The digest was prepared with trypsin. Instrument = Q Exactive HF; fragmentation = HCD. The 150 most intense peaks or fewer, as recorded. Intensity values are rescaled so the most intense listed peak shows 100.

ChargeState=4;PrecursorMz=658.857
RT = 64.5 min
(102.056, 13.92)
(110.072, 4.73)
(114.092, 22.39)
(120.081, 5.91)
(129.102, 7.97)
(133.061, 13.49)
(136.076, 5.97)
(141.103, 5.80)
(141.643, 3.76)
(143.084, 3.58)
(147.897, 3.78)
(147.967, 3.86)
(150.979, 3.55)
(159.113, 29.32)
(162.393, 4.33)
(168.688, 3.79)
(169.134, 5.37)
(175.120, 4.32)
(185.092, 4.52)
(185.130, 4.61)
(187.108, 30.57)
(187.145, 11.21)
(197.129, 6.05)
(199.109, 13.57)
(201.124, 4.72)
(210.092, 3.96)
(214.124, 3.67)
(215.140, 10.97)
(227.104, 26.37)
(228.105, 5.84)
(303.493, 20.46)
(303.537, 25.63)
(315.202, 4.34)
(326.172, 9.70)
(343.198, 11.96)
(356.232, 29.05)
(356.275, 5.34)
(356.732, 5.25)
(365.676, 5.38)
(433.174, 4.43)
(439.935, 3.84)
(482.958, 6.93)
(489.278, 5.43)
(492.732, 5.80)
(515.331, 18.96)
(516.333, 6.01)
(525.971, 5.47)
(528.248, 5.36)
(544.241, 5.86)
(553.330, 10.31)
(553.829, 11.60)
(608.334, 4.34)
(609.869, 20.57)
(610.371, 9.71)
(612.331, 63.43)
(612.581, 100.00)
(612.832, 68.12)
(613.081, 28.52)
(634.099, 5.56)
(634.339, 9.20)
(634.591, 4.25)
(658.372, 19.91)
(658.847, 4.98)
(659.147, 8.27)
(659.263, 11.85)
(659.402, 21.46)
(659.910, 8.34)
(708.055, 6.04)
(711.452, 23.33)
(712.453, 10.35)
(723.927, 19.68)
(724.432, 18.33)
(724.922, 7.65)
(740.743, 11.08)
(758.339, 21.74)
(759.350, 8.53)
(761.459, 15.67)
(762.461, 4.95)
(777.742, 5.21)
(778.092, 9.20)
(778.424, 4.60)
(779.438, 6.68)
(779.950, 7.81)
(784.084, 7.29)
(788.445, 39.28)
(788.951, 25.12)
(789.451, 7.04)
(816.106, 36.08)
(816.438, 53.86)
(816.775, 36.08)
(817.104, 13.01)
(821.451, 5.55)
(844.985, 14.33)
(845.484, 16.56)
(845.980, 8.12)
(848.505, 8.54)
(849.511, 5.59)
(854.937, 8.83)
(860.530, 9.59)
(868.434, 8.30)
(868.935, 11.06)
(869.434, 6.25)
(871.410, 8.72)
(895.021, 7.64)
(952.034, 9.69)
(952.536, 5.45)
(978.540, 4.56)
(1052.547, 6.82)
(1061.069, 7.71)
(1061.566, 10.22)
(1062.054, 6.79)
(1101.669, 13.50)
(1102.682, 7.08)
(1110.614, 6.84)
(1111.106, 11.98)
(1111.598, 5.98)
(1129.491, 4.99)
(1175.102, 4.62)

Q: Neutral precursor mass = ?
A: The value is 2631.399 Da, the product of (m/z − 1.00728) and 4.

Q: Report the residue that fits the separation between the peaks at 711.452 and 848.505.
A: The gap equals 137.053 and corresponds to histidine (H), which has a residue mass of 137.059.

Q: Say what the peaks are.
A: 175.120 y1 +R, 515.331 y4 +LLN, 711.452 y6 +PV, 356.232 y6^2, 848.505 y7 +H, 489.278 y8^2 +E, 553.330 y9^2 +K, 609.869 y10^2 +I, 439.935 y11^3 +V, 723.927 y12^2 +E, 482.958 y12^3, 788.445 y13^2 +E, 525.971 y13^3, 844.985 y14^2 +L, 952.034 y16^2 +DV, 1061.069 y17^2 +W(diox), 1110.614 y18^2 +V, 740.743 y18^3, 816.106 y20^3 +PE, 612.331 y20^4, 187.108 b2 +VS, 779.438 y13-H2O^2, 779.950 y13-NH3^2, 1052.547 y17-NH3^2, 159.113 a2, 326.172 int(PEV), 433.174 int(VW(diox)D), 544.241 int(PEVW(diox)), 758.339 int(PEVW(diox)DV), 102.056 imm E, 110.072 imm H, 356.732 y6^2 13C, 516.333 y4 13C, 553.829 y9^2 13C, 610.371 y10^2 13C, 612.581 y20^4 13C, 612.832 y20^4 13C2, 613.081 y20^4 13C3, 712.453 y6 13C, 724.432 y12^2 13C, 788.951 y13^2 13C, 789.451 y13^2 13C2, 816.438 y20^3 13C, 816.775 y20^3 13C2, 817.104 y20^3 13C3, 845.484 y14^2 13C, 845.980 y14^2 13C2, 849.511 y7 13C, 952.536 y16^2 13C, 1061.566 y17^2 13C, 1111.106 y18^2 13C

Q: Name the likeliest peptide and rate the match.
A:
1. VSPEVW(diox)DVLEEVIKEHPVLLNR	highly likely, 90%